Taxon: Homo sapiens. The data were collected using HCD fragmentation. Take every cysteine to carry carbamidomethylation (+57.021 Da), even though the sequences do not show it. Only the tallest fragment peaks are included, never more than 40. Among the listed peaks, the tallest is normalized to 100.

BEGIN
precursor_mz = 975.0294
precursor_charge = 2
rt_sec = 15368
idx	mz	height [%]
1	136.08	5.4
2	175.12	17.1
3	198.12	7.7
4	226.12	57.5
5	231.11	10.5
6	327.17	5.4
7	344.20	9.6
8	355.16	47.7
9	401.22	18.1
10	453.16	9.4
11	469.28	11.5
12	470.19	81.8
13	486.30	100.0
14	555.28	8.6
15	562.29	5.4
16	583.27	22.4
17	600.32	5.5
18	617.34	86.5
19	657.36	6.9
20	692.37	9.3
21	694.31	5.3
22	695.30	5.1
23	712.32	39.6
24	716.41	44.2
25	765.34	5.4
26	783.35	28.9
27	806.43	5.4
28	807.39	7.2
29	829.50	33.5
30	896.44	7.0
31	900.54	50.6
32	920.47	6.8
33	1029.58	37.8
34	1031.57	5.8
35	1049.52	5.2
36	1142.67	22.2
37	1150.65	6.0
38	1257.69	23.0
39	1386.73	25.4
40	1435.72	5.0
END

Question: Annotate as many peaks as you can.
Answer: y1 175.12, y4 486.30, y5 617.34, y6 716.41, y7 829.50, y8 900.54, y9 1029.58, y10 1142.67, y11 1257.69, y12 1386.73, y14++ 806.43, b6 692.37, b7 807.39, b8 920.47, b9 1049.52, y4-NH3 469.28, y5-NH3 600.32, int(PQ-CO) 198.12, int(PQ) 226.12, int(PQE) 355.16, int(PQED) 470.19, int(PQEDL) 583.27, int(PQEDLE) 712.32

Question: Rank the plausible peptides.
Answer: (-17.03)-QLLPQEDLEALVMPTLR (very strong, 99%)

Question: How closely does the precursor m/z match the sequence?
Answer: The calculated m/z is 975.0243, so the error is +5.3 ppm.

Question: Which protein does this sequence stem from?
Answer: Serine/threonine-protein phosphatase 2A 65 kDa regulatory subunit A alpha isoform (PPP2R1A, P30153), residues 233 to 249.

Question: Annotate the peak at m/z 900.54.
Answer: At m/z 900.54 the ion is y8, which denotes the last 8 residues (ALVMPTLR), charge 1+.